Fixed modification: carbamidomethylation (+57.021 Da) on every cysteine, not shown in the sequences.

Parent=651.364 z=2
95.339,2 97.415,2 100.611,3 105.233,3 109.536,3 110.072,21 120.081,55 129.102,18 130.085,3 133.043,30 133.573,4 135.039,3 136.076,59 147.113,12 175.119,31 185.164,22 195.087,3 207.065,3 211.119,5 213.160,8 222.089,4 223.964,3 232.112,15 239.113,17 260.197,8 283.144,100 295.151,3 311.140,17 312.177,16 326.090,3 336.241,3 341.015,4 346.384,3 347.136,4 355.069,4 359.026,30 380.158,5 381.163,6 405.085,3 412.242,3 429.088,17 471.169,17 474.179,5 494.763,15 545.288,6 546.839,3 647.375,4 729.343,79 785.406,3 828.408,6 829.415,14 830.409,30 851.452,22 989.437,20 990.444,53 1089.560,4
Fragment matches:
ion	m/z
y1 +K	147.113
y2 +L	260.197
y6	647.375
y8 +GF	851.452
y9(2+) +H	494.763
y10 +T	1089.560
y10(2+)	545.288
b2 +IV	213.160
y1-H2O	129.102
y1-NH3	130.085
a2	185.164
imm(H)	110.072
imm(F)	120.081
ID: IVTHGFSATQLK
How sure: confident, 99%
Calculated monoisotopic mass: 1300.7139 Da | Bonds covered: 6 of 11 | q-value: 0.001 | Residues whose order the peaks leave open: I1-V2, G5-F6, S7-Q10

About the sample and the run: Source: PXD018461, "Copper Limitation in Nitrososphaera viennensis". This one is from Nitrososphaera viennensis EN76. Experimental condition: strain: EN76; material: cells; treatment: copper limitation (TETA chelator); time: 13 days; extract: TRIzol protein extract. Protein cleavage by trypsin. The peptides were measured on Q Exactive Plus. Charge deconvolution was applied to those fragments whose charge was readable.